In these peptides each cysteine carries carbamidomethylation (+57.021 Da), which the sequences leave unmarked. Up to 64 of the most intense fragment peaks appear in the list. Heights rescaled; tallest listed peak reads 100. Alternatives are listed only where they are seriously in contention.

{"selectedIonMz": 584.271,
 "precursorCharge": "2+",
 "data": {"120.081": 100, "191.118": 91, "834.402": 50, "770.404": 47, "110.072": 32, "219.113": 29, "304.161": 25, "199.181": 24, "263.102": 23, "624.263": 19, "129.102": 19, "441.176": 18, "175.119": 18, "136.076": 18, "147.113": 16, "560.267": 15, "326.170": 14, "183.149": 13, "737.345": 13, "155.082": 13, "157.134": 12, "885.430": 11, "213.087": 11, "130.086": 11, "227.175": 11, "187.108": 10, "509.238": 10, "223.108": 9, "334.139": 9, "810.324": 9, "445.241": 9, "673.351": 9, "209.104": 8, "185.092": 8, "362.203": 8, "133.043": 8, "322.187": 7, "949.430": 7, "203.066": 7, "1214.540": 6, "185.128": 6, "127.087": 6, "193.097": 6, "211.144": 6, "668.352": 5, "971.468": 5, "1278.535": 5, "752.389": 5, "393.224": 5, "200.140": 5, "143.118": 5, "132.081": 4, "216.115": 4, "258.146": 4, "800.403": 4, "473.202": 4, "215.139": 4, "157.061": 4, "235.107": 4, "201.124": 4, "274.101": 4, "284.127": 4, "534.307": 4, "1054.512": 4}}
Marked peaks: y1 (147.113), y3 (362.203), y4 (509.238), y5 (624.263), y6 (737.345), y7 (834.402), y8 (949.430), b2 (219.113), b3 (334.139), y1-H2O (129.102), y1-NH3 (130.086), y2-NH3 (258.146), y4-CH4SO (445.241), y5-CH4SO (560.267), y6-CH4SO (673.351), y7-CH4SO (770.404), y8-CH4SO (885.430), a2 (191.118), int. PL-CO (183.149), int. DP-CO (185.092), int. PL (211.144), int. DP (213.087), int. FD-CO (235.107), int. FD (263.102), int. DPL (326.170), imm. F (120.081)
Top candidate: AFDPLDM(+15.99)SQK, very strong
Elemental formula: C50H78N12O18S; Intensity explained: 63%; Bonds covered: 7 of 9; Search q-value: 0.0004; Observed mass: 1166.527 Da

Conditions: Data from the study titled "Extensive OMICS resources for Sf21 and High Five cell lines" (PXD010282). The study's record names Spodoptera frugiperda and Trichoplusia ni. The sample was digested using trypsin. Where isotope peaks gave a fragment's charge, it was converted to its singly charged m/z.